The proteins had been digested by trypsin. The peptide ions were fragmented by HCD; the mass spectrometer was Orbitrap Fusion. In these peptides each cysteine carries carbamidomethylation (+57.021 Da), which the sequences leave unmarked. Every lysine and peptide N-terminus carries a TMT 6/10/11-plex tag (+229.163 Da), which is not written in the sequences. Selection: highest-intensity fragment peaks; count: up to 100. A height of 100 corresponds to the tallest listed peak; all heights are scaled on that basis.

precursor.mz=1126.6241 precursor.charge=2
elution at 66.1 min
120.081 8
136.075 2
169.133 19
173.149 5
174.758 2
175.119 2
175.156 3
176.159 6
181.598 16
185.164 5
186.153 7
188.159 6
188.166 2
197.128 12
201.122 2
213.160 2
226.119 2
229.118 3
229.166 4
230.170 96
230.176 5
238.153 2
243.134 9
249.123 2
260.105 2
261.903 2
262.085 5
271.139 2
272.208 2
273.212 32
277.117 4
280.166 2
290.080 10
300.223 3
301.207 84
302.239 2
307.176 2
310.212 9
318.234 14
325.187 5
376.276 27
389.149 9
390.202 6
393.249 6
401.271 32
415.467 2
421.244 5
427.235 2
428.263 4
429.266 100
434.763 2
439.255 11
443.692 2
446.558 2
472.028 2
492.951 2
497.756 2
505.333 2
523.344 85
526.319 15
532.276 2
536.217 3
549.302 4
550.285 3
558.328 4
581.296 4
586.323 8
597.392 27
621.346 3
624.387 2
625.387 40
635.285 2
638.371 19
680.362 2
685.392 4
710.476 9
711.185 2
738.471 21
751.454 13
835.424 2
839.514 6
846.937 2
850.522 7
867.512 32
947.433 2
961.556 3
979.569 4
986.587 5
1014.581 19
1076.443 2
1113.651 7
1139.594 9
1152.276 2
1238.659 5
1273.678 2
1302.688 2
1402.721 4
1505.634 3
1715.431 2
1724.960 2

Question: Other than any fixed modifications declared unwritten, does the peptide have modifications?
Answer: No reportable modification.

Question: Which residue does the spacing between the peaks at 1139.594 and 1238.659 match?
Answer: They sit 99.065 apart, and that matches valine (V) (residue mass 99.068).

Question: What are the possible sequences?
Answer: AQPVIEFVCEVLDFK, confident, 99%

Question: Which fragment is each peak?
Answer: 120.081 is F immonium, 169.133 is int. PV-CO, 185.164 is int. VI-CO, 197.128 is int. PV, 201.122 is int. EV-CO, 213.160 is int. VI, 226.119 is int. QP, 229.118 is int. EV, 230.170 is tag ion, 243.134 is int. IE, 249.123 is int. EF-CO, 260.105 is int. VC, 262.085 is int. CE-CO, 273.212 is a1, 277.117 is int. EF, 290.080 is int. CE, 301.207 is b1, 310.212 is int. PVI, 325.187 is int. QPV, 376.276 is y1, 389.149 is int. VCE, 390.202 is int. IEF, 401.271 is a2, 429.266 is b2, 439.255 is int. PVIE, 505.333 is y2-H2O, 523.344 is y2, 526.319 is b3, 536.217 is int. EFVC, 586.323 is int. PVIEF, 597.392 is a4, 621.346 is y3-NH3, 625.387 is b4, 638.371 is y3, 685.392 is int. PVIEFV, 710.476 is a5, 738.471 is b5, 751.454 is y4, 839.514 is a6, 850.522 is y5, 867.512 is b6, 961.556 is y6-H2O, 979.569 is y6, 986.587 is a7, 1014.581 is b7, 1113.651 is b8, 1139.594 is y7, 1238.659 is y8, 1273.678 is b9, 1402.721 is b10

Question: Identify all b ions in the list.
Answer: b1, b2, b3, b4, b5, b6, b7, b8, b9 and b10.